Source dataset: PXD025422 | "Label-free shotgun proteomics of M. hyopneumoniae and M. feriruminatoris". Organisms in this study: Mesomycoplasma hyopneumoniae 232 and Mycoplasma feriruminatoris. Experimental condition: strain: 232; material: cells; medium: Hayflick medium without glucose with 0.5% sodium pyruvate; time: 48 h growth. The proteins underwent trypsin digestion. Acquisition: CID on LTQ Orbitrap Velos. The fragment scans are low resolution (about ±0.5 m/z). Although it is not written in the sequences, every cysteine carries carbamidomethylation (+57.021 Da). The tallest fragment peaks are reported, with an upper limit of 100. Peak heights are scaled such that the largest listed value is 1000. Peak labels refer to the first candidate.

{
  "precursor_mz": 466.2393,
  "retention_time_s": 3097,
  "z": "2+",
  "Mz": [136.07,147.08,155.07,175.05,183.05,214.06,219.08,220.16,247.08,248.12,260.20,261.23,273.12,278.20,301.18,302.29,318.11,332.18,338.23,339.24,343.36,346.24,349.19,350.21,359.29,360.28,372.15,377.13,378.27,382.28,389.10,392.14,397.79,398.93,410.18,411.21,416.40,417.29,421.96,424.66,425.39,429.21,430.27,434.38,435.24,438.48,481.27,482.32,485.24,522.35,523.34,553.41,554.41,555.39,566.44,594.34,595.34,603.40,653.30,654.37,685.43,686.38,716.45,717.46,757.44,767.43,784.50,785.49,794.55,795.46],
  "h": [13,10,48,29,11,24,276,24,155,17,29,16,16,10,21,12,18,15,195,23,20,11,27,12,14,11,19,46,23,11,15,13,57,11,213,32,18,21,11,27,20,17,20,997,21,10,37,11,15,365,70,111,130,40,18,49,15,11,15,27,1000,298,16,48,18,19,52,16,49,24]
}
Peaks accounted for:
175.05  y1
219.08  a2
247.08  b2
338.23  y2
410.18  b3
411.21  b3 iso1
434.38  y3-NH3
435.24  y3-NH3 iso1
481.27  b4
482.32  b4 iso1
522.35  y4
523.34  y4 iso1
594.34  b5
595.34  b5 iso1
685.43  y5
686.38  y5 iso1
784.50  y6
785.49  y6 iso1
Potential peptides:
1. M(ox)VYALYR (prob. 99%)
Mods: oxidation on M1
Molecular formula: C43H66N10O11S
Calculated mass: 930.4633 Da
Precursor mass error: +0.8 ppm
Explained intensity: 75%
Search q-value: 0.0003
Precursor neutral mass: 930.464 Da